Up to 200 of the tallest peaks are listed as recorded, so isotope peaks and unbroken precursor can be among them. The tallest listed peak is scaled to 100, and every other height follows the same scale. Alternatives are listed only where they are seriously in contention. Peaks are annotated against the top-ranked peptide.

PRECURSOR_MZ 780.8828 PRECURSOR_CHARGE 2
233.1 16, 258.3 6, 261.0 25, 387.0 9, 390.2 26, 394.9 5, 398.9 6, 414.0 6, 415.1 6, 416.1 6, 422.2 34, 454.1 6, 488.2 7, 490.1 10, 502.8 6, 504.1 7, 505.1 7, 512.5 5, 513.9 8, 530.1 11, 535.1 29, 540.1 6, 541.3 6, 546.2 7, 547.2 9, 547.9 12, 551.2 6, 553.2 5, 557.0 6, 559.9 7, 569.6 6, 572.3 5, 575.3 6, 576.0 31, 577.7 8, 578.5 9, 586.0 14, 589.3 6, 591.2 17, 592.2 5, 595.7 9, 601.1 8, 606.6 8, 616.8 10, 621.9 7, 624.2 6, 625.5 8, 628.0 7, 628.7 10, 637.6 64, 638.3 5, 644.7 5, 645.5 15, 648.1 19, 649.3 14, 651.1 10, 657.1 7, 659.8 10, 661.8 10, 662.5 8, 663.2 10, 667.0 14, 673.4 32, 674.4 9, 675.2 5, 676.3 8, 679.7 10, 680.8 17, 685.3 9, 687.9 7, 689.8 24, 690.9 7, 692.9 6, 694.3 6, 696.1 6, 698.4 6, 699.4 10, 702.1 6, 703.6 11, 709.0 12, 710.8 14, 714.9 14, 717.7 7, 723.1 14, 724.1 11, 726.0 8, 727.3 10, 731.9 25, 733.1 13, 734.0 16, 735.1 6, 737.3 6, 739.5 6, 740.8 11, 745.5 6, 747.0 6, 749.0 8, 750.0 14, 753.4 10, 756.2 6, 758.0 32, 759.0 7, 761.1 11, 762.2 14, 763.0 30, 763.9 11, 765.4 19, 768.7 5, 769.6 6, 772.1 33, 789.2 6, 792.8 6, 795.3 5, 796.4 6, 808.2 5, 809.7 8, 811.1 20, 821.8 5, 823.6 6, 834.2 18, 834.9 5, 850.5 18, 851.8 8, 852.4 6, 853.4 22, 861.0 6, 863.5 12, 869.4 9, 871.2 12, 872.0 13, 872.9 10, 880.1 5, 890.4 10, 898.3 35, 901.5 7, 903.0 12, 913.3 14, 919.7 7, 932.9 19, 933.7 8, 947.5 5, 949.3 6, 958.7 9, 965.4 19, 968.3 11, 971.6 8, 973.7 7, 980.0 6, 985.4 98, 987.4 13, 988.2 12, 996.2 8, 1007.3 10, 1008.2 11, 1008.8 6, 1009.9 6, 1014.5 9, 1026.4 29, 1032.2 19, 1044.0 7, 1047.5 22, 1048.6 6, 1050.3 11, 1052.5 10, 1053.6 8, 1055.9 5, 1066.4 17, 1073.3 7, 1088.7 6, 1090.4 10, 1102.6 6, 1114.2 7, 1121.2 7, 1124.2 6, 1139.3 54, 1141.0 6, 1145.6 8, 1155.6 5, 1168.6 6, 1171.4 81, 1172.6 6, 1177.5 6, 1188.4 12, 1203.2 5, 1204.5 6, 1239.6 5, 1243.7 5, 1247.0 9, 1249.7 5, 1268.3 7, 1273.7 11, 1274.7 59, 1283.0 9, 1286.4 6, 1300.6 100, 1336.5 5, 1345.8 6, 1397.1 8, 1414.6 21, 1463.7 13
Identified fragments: 422.2 is y(3), 535.1 is y(4), 648.1 is y(5), 811.1 is y(6), 898.3 is y(7), 985.4 is y(8), 1171.4 is y(10), 1300.6 is y(11), 1463.7 is y(12), 261.0 is b(2), 390.2 is b(3), 576.0 is b(5), 663.2 is b(6), 750.0 is b(7), 913.3 is b(8), 1026.4 is b(9), 1139.3 is b(10), 1286.4 is b(11), 1414.6 is b(12), 233.1 is a(2), 772.1 is precursor-H2O²⁺, 1172.6 is y(10) 13C
Candidate: PYEGESSYIIFQK
ID confidence: 0.99
Lower-ranked matches: none
PTMs: none | Elemental formula: C73H105N15O23 | Calculated monoisotopic mass: 1559.7508 Da

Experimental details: Proteins were proteolysed with trypsin. Instrument: Orbitrap Fusion Lumos, CID. MS2 resolution: low (0.5 m/z tolerance).